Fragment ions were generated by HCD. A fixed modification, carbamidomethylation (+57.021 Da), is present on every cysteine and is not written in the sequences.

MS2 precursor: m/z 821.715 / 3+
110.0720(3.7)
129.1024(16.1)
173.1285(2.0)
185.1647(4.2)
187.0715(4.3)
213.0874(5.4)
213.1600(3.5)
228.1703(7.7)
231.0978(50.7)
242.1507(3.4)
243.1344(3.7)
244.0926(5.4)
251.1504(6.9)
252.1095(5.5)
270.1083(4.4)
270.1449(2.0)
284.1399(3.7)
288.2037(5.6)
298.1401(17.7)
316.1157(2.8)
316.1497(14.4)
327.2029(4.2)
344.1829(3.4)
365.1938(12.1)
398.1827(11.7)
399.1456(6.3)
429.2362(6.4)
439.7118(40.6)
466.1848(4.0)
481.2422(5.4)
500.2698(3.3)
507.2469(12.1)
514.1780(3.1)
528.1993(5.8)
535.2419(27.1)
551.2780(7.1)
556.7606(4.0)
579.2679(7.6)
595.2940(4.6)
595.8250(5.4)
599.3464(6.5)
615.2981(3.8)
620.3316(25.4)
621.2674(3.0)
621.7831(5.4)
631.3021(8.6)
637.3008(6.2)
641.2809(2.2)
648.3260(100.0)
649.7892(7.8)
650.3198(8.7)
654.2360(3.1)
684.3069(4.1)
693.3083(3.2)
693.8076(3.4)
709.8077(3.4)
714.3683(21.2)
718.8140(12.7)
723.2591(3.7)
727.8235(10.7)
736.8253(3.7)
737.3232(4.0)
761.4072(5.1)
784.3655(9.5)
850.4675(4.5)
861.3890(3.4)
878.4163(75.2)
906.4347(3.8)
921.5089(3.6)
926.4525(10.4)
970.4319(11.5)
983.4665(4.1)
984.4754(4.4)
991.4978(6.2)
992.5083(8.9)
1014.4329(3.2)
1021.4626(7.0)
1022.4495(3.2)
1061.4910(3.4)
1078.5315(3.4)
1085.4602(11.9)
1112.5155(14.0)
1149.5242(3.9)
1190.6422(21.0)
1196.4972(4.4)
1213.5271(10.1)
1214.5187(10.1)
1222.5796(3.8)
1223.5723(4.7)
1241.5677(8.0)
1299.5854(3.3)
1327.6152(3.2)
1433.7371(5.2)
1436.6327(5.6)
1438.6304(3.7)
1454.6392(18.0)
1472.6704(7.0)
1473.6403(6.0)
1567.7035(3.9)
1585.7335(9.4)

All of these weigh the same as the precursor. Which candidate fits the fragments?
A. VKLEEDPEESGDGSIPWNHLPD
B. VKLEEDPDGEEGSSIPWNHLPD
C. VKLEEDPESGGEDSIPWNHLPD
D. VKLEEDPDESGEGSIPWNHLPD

VKLEEDPDGEEGSSIPWNHLPD, option B. Matched b and y ions stand at 15 for A, 22 for B, 17 for C and 16 for D.

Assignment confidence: 99%
Fragment annotation: 110.0720 imm(H); 187.0715 GE internal; 213.0874 y2-H2O; 228.1703 b2; 231.0978 y2; 243.1344 LE internal; 251.1504 HL internal; 252.1095 NH internal; 270.1083 PDG internal; 284.1399 PW internal; 298.1401 y5^2; 316.1157 GEE internal; 344.1829 y3; 365.1938 NHL internal; 398.1827 PWN internal; 439.7118 y7^2; 481.2422 y4; 500.2698 KLEE internal; 535.2419 PWNH internal; 556.7606 b10^2; 595.2940 y5; 599.3464 b5; 641.2809 b12-NH3^2; 648.3260 PWNHL internal; 649.7892 b12^2; 684.3069 b13-H2O^2; 693.3083 b13^2; 693.8076 b13^2 isotope; 714.3683 b6; 727.8235 b14-H2O^2; 736.8253 b14^2; 737.3232 b14^2 isotope; 784.3655 b15-H2O^2; 861.3890 y7-NH3; 878.4163 y7; 926.4525 b8; 983.4665 b9; 984.4754 b9 isotope; 991.4978 y8; 1061.4910 y9-NH3; 1078.5315 y9; 1112.5155 b10; 1222.5796 y11; 1223.5723 y11 isotope; 1241.5677 b11; 1454.6392 b14-H2O; 1567.7035 b15-H2O; 1585.7335 b15